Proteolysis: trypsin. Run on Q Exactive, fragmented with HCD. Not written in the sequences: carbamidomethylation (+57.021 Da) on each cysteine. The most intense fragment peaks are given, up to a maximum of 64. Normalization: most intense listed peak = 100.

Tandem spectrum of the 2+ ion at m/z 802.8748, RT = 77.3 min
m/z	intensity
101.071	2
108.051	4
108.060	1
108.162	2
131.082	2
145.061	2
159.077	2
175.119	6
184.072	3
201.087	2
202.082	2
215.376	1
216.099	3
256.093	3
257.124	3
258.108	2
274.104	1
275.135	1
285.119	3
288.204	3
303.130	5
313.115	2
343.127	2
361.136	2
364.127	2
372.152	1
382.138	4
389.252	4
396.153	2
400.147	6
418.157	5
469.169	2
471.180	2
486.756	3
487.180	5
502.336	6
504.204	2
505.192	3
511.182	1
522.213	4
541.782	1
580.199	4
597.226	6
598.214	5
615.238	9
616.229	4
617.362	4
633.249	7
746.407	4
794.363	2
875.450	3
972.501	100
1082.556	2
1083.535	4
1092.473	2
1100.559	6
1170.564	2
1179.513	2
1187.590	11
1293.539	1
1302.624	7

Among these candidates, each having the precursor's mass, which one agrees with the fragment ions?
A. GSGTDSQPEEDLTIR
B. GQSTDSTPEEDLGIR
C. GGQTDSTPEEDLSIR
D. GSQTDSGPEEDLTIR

A
The matched b and y ions number 18 for A, 2 for B, 2 for C and 11 for D.

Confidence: very high
Identified fragments:
* 101.071 = imm(Q)
* 131.082 = internal GT-CO
* 145.061 = b2
* 159.077 = internal GT
* 175.119 = y1
* 184.072 = b3-H2O
* 202.082 = b3
* 216.099 = internal SQ
* 256.093 = internal GTD-H2O
* 274.104 = internal GTD
* 275.135 = a4
* 285.119 = b4-H2O
* 288.204 = y2
* 303.130 = b4
* 361.136 = internal SGTD
* 389.252 = y3
* 400.147 = b5-H2O
* 418.157 = b5
* 486.756 = y8++
* 487.180 = b6-H2O
* 502.336 = y4
* 505.192 = b6
* 541.782 = y9-H2O++
* 615.238 = b7-H2O
* 616.229 = b7-NH3
* 617.362 = y5
* 633.249 = b7
* 746.407 = y6
* 794.363 = precursor-NH3++
* 875.450 = y7
* 972.501 = y8
* 1082.556 = y9-H2O
* 1083.535 = y9-NH3
* 1100.559 = y9
* 1170.564 = y10-NH3
* 1187.590 = y10
* 1302.624 = y11